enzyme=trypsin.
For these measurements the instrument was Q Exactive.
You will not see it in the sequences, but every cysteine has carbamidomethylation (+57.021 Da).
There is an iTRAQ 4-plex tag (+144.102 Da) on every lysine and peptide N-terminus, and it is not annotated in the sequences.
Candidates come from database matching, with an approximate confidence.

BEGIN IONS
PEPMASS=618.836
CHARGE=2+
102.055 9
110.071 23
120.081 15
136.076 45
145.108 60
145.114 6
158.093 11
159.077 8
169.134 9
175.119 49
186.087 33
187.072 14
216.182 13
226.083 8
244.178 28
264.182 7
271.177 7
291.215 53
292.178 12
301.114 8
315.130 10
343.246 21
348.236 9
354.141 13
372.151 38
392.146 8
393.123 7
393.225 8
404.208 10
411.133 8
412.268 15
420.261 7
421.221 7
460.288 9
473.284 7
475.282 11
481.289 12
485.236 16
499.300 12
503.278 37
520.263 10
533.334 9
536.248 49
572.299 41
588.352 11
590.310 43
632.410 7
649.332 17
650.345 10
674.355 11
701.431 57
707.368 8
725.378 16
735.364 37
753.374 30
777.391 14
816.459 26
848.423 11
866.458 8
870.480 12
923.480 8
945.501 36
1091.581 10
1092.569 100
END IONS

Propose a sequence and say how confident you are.
1) FEDLQATLR	confident, 99%

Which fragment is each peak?
175.119: y1, 460.288: y4, 588.352: y5, 701.431: y6, 816.459: y7, 945.501: y8, 292.178: b1, 421.221: b2, 536.248: b3, 649.332: b4, 777.391: b5, 848.423: b6, 158.093: y1-17, 271.177: y2-17, 264.182: a1, 393.225: a2, 102.055: E immonium, 120.081: F immonium, 145.108: whole tag

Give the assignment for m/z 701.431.
For m/z 701.431, the assignment is y6: the last 6 residues (LQATLR), charge 1+.

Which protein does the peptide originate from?
A disintegrin and metallopeptidase domain 6B (Adam6b, Q6IMH7), residues 737 to 745.

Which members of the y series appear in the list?
y1, y4, y5, y6, y7 and y8.

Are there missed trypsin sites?
The peptide contains none.